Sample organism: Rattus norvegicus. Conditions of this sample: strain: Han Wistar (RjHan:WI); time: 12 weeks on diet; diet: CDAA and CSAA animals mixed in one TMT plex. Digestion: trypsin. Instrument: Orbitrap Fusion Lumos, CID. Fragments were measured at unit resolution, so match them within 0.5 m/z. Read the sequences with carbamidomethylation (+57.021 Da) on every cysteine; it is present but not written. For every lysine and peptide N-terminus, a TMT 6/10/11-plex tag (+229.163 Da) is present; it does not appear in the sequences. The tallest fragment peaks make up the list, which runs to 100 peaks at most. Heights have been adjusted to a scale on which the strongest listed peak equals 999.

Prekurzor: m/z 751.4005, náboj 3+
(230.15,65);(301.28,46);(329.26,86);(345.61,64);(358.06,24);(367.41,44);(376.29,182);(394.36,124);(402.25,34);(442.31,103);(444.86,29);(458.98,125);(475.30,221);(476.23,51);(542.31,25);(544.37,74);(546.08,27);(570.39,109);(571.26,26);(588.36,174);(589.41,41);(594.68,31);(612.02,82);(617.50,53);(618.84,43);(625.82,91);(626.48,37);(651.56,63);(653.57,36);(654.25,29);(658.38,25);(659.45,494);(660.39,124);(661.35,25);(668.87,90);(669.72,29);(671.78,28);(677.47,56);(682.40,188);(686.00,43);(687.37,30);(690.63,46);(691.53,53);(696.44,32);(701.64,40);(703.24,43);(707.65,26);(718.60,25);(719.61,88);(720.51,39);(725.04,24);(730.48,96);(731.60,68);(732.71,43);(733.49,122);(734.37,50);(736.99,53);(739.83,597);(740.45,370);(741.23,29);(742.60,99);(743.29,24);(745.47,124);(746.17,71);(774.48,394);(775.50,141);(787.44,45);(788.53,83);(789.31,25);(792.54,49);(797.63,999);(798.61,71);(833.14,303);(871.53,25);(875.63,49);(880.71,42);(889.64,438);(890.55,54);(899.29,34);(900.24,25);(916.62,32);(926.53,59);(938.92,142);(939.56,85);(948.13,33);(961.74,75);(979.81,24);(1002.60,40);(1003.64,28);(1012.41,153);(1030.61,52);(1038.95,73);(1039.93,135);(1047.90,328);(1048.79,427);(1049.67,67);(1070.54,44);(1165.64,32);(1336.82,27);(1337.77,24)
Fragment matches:
- y1, 376.29
- b6 2+, 394.36
- b2, 402.25
- b7 2+, 458.98
- y2, 475.30
- y2 M+1, 476.23
- b9 2+, 544.37
- y3-H2O, 570.39
- y3-H2O M+1, 571.26
- y3, 588.36
- y3 M+1, 589.41
- b10 2+, 625.82
- y4, 659.45
- y4 M+1, 660.39
- y10 2+, 668.87
- b11 2+, 682.40
- y11 2+, 733.49
- b12 2+, 739.83
- precursor-H2O 3+, 745.47
- y5, 774.48
- y5 M+1, 775.50
- b6, 787.44
- b13-H2O 2+, 788.53
- b13 2+, 797.63
- b14 2+, 833.14
- y6-H2O, 871.53
- b15 2+ or y6, 889.64
- b16 2+, 938.92
- y7, 1002.60
- y7 M+1, 1003.64
- y8, 1165.64
- y10, 1336.82
- y10 M+1, 1337.77
Sequences that fit:
* TAGGRDEGNYLDDALVK (high)
Mods: only the fixed ones | Theoretical neutral mass: 2251.1850 Da | Matched intensity: 57% | Cleavages seen: 11 of 16 | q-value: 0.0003 | Protein: Annexin (Anxa4, A6IAZ2) | Protein's organism: Rattus norvegicus | Observed mass: 2251.180 Da | Specificity: one end was not made by the enzyme